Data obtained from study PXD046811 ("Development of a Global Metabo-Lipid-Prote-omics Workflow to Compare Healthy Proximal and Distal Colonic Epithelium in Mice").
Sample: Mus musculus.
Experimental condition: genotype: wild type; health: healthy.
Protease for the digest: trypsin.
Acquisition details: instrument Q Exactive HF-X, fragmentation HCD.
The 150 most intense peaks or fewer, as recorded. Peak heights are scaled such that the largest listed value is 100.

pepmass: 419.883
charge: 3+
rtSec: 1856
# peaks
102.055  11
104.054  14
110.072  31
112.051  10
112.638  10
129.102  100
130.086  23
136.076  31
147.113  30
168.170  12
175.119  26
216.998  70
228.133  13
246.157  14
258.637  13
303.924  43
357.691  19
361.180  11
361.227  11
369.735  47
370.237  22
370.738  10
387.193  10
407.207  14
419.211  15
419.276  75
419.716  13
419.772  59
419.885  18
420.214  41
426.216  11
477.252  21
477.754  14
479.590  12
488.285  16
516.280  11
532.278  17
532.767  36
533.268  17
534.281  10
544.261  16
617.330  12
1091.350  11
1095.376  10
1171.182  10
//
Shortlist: {"SYRHPELEAR": "very strong, 99%"}
Theoretical neutral mass: 1256.6262 Da
Share of listed intensity explained: 21%
Observed mass: 1256.627 Da
Assigned peaks: 175.119 = y(1), 246.157 = y(2), 488.285 = y(4), 617.330 = y(5), 357.691 = y(6)^2, 426.216 = y(7)^2, 407.207 = b(3), 544.261 = b(4), 419.885 = prec^3, 102.055 = imm(E), 110.072 = imm(H), 136.076 = imm(Y)